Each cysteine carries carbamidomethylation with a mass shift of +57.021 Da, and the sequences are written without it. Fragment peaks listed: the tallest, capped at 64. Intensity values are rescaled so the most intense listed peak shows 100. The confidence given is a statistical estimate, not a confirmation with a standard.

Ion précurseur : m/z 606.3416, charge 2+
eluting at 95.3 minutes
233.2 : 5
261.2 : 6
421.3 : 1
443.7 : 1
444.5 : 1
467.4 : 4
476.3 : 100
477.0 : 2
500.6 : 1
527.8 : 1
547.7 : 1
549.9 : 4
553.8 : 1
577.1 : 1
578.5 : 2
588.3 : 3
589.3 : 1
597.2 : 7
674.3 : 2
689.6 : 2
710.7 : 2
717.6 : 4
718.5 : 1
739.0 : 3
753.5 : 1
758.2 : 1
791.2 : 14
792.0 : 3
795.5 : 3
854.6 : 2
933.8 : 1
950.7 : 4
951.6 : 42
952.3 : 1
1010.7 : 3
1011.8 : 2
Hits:
#1 IFPTEDALGIK[+8.0142]	firm
Modifications: a heavy SILAC label on K11
Precursor error: -0.2 ppm
Matched intensity: 71%
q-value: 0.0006
Species: Staphylococcus aureus
Residues whose order the peaks leave open: T4-E5, D6-K11
Explained peaks:
233.2	a2
261.2	b2
467.4	y9-H2O 2+
476.3	y9 2+
549.9	y10 2+
588.3	b5
589.3	b5 M+1
854.6	y8
951.6	y9

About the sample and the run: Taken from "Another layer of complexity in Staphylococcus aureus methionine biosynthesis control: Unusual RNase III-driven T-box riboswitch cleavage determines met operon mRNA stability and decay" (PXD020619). The origin of the sample is Staphylococcus aureus subsp. aureus str. Newman. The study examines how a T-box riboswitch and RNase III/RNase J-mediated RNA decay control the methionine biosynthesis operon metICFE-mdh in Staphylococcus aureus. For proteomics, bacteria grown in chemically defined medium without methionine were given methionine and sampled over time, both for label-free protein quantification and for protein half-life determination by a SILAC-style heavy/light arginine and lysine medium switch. For digestion, trypsin was used. Fragmentation was carried out by CID. Fragments were measured at unit resolution, so match them within 0.5 m/z.